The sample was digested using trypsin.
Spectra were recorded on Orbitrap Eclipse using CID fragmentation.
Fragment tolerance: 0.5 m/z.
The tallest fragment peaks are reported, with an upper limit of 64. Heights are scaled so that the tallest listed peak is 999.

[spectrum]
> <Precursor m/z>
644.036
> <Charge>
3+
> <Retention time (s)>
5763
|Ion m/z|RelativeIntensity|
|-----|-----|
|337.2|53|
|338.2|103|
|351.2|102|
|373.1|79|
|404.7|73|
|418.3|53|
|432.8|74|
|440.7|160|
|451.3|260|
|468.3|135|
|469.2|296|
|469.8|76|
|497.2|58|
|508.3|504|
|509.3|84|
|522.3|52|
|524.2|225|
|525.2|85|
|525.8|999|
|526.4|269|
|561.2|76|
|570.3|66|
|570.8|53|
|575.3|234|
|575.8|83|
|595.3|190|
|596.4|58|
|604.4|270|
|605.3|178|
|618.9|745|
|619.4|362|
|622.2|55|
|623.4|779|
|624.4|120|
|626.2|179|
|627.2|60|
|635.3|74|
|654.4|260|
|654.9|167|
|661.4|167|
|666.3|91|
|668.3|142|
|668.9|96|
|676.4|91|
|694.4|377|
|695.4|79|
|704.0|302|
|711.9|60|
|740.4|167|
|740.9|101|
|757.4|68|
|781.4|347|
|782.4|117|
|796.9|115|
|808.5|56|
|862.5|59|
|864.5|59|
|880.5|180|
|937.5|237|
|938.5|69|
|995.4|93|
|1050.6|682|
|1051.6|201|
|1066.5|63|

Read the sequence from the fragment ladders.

The precursor ion (m/z 644.036, charge 3+) has a neutral mass of 1929.086 Da.

With water plus a proton (19.018) as the starting point, the y ladder from the C-terminus reads:
y1 451.3: +432.3 = K(+304.21)
y2 508.3: +57.0 = G
y3 623.4: +115.1 = D
y4 694.4: +71.0 = A
y5 880.5: +186.1 = W
Delta mass, final y ion to intact peptide (MH+): 1049.6 = a stretch of undetermined residues

b-ion series, N-terminus onward, starting at 1.007 (a proton):
b? 661.4: +660.4 = a stretch of undetermined residues
b? 808.5: +147.1 = F
b? 937.5: +129.0 = E
b? 1050.6: +113.1 = L/I

Result: (660.4 Da)FELWADGK[+304.2071], incomplete where a mass is shown. Mass does not tell L from I, so L stands for either.

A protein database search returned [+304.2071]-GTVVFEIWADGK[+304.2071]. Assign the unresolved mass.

660.4 Da is [+304.2071]-GTVV, whose residues add up to 660.413.
Total: 1929.086 Da calculated, 1929.086 Da from the precursor.

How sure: high
Ion assignments: 440.7 -> y5(2+); 451.3 -> y1; 497.2 -> y6(2+); 508.3 -> y2; 509.3 -> y2 M+1; 525.8 -> b7(2+); 618.9 -> b8(2+); 623.4 -> y3; 624.4 -> y3 M+1; 635.3 -> y8(2+); 654.4 -> b9(2+); 661.4 -> b4; 694.4 -> y4; 695.4 -> y4 M+1; 711.9 -> b10(2+); 740.4 -> b11(2+); 808.5 -> b5; 862.5 -> y5-18; 880.5 -> y5; 937.5 -> b6; 938.5 -> b6 M+1; 1050.6 -> b7; 1051.6 -> b7 M+1